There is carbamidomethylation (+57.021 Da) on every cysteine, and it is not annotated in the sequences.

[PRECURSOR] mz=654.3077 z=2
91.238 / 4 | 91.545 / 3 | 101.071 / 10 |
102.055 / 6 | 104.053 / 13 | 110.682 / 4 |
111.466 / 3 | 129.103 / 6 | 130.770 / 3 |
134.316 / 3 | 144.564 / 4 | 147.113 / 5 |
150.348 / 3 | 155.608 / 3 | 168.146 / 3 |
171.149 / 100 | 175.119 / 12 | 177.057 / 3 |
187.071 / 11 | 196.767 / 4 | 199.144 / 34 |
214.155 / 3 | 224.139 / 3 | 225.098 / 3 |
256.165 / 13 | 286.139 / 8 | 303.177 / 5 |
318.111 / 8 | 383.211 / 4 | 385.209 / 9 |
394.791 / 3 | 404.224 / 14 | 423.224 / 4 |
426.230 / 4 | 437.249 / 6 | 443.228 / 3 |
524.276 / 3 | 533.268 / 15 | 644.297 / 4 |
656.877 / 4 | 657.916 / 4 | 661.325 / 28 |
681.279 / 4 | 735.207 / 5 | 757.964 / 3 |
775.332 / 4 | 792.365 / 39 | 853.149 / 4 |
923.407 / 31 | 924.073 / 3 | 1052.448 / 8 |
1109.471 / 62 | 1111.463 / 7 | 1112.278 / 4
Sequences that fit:
* VVGEMMQETGAR (99%)
PTMs: none | Chemical formula: C52H90N16O19S2 | Theoretical neutral mass: 1306.6010 Da | Backbone bonds with an ion: 9 of 11 | Protein: Vigilin (hdlbpa, A0A8C4IMB9)
Fragment annotation: 101.071 = Imm-Q; 102.055 = Imm-E; 104.053 = Imm-M; 171.149 = a2; 175.119 = y1; 187.071 = GE internal; 199.144 = b2; 256.165 = b3; 286.139 = VGE internal; 303.177 = y3; 318.111 = GEM internal; 385.209 = b4; 404.224 = y4; 533.268 = y5; 644.297 = y6-NH3; 661.325 = y6; 792.365 = y7; 923.407 = y8; 1052.448 = y9; 1109.471 = y10

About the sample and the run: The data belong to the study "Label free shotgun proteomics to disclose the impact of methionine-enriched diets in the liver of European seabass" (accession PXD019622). Species: Dicentrarchus labrax. Conditions of this sample: material: liver; time: 85 days of feeding. Digestion was done with trypsin. MS used: Q Exactive.